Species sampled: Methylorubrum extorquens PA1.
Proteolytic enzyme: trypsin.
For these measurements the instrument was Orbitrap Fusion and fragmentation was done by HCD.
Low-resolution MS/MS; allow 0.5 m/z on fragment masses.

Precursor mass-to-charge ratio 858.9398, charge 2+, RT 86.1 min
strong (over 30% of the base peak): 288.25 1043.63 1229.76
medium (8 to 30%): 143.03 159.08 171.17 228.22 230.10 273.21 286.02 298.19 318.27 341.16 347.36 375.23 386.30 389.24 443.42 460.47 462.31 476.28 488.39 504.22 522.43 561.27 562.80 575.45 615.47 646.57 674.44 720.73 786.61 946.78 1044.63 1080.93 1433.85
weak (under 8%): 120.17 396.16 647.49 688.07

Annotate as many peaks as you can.
* 288.25 = y2
* 575.45 = y5
* 1043.63 = y10
* 522.43 = y10++
* 1229.76 = y11
* 615.47 = y11++
* 1433.85 = y13
* 171.17 = b2
* 488.39 = b5
* 386.30 = y3-NH3
* 460.47 = a5
* 674.44 = y6 or b6
* 120.17 = immonium F
* 159.08 = immonium W
* 1044.63 = y10 isotope

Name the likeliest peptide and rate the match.
AVIGFWPANSVGDDIR
Certainty: high

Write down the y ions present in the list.
y2, y5, y10, y11 and y13.

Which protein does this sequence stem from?
Methionine synthase (metH, A0AAX3WM97), residues 1011 to 1026; number of other genes with the same peptide: 1.

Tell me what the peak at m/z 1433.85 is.
Assignment for m/z 1433.85: y13, i.e. the last 13 residues (GFWPANSVGDDIR), charge 1+.

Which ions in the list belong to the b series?
b2 and b5.